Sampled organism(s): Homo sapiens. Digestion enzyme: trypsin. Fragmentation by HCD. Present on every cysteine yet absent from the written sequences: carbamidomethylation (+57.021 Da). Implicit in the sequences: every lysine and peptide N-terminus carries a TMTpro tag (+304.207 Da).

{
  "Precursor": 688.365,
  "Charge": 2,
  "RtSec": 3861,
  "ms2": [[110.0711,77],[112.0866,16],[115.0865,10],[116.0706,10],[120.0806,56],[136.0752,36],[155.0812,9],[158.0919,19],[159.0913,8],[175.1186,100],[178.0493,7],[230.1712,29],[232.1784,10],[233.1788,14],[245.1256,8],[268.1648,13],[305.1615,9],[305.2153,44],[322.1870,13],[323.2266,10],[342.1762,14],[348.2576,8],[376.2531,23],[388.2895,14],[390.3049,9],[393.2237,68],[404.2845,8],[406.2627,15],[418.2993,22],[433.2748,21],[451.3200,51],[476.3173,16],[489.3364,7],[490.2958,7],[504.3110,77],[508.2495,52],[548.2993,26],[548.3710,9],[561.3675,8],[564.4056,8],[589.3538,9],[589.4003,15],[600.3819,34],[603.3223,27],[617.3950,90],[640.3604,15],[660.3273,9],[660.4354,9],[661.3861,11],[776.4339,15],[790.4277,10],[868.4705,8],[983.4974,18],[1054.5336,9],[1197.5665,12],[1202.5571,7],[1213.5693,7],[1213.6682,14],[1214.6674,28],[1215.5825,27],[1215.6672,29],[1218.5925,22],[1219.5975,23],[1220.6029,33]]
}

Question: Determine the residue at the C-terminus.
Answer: It is arginine (R).

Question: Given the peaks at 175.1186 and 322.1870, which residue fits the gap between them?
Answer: A gap of 147.0684 fits phenylalanine (F), residue mass 147.0684.

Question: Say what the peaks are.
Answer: 175.1186 is y1 +R; 322.1870 is y2 +F; 393.2237 is y3 +A; 508.2495 is y4 +D; 406.2627 is b1 +T; 640.3604 is b3 +SF; 868.4705 is b5 +LD; 983.4974 is b6 +D; 1054.5336 is b7 +A; 158.0919 is y1-NH3; 305.1615 is y2-NH3; 112.0866 is imm(R-NH3); 120.0806 is imm(F); 305.2153 is tag ion

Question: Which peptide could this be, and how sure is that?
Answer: TSFLDDAFR (confident)

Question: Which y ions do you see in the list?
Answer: y1, y2, y3 and y4.

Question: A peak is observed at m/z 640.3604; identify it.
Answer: m/z 640.3604 is identified as b3, representing the first 3 residues (TSF), charge 1+.

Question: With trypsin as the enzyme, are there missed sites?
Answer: No site was missed.